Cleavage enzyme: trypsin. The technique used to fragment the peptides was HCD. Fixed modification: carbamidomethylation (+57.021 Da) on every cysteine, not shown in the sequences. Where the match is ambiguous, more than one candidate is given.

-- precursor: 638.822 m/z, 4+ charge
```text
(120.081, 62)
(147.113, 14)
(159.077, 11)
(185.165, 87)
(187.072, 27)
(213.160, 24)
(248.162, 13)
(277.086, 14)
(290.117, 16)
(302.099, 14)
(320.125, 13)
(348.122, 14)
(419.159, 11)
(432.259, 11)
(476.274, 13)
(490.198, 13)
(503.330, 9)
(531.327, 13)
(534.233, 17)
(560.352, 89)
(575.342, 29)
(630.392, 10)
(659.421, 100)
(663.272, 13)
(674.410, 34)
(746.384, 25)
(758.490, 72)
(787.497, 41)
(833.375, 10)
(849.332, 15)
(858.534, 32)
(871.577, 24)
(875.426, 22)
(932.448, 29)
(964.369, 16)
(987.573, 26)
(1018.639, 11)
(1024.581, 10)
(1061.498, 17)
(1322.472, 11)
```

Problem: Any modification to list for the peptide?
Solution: No.

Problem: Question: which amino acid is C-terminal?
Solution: The residue is lysine (K).

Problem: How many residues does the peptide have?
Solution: 23 amino acid residues.

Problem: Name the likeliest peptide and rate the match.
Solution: VIDRFDEGEDGEGDFLVVGSIRK - 99%

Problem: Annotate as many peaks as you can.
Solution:
659.42,y6
560.35,y5
185.17,a2
758.49,y7
120.08,immonium F
932.45,b8
187.07,internal EG
746.38,b6
213.16,b2
871.58,y8
875.43,b7
534.23,internal DRFD
1061.50,b9
302.10,internal DEG
147.11,y1
320.13,internal GDF
159.08,internal EG-28
1018.64,y9
503.33,y4

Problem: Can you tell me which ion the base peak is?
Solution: It is y6 at m/z 659.421: the last 6 residues (VGSIRK), charge 1+.

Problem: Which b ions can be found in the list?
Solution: b2, b6, b7, b8 and b9.